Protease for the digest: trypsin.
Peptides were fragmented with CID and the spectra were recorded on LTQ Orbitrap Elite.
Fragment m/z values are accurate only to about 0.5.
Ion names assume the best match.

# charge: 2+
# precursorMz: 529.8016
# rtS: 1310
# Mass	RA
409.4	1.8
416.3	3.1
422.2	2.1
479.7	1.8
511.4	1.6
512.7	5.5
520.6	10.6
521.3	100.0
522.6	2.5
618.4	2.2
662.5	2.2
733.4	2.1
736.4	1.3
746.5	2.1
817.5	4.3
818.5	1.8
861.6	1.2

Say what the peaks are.
416.3: y3
618.4: y5
746.5: y6
817.5: y7
520.6: p-H2O++
818.5: y7 M+1

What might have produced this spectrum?
QLAQSDKIR (confidence 99%)

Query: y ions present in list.
y3, y5, y6 and y7.

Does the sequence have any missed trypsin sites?
1, located after K7.